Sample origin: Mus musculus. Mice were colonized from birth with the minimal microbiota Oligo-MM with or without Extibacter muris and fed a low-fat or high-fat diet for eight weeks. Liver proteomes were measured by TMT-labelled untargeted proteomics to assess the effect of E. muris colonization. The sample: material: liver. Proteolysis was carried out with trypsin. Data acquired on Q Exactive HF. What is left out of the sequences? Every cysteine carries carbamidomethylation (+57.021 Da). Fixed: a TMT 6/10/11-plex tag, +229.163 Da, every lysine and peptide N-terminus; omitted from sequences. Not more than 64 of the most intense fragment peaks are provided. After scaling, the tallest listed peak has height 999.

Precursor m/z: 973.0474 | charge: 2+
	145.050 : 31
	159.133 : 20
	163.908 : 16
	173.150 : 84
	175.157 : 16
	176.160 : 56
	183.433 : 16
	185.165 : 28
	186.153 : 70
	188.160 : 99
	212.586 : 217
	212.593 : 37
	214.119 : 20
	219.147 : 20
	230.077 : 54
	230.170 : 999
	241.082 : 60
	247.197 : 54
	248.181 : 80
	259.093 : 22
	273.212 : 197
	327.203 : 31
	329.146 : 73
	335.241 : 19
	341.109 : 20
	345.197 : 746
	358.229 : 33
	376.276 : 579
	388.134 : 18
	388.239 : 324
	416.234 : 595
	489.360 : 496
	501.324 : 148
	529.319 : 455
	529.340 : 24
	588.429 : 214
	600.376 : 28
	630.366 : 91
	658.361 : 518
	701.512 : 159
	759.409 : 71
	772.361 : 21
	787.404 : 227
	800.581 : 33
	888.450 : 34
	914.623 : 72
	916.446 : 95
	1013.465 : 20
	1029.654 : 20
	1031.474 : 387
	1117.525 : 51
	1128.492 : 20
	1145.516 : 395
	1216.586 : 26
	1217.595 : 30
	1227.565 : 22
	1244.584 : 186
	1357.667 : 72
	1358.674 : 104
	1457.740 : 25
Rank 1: DALEEEDNVLVLK
Confidence in the match: 99%
Mods: only the fixed ones
Formula: C80[13C]8H147N17[15N]2O29
Calculated mass: 1944.0821 Da
Error: -1.0 ppm
Matched intensity: 86%
Backbone bonds with an ion: 12 of 12
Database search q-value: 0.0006
Source protein: Protein disulfide-isomerase (P4hb, P09103)
Ions assigned: y(1) = 376.276, y(2) = 489.360, y(3) = 588.429, y(4) = 701.512, y(5) = 800.581, y(6) = 914.623, y(7) = 1029.654, b(1) = 345.197, b(2) = 416.234, b(3) = 529.319, b(4) = 658.361, b(5) = 787.404, b(6) = 916.446, b(7) = 1031.474, b(8) = 1145.516, b(9) = 1244.584, b(10) = 1357.667, b(7)-H2O = 1013.465, b(8)-NH3 = 1128.492, b(9)-NH3 = 1227.565, a(2) = 388.239, a(3) = 501.324, a(4) = 630.366, a(5) = 759.409, a(6) = 888.450, a(8) = 1117.525, a(9) = 1216.586, internal NV = 214.119, internal DN = 230.077, internal EE-H2O = 241.082, internal EE = 259.093, internal NVL = 327.203, internal DNV = 329.146, internal EEE = 388.134, cleaved tag = 230.170, a(9) 13C = 1217.595, b(10) 13C = 1358.674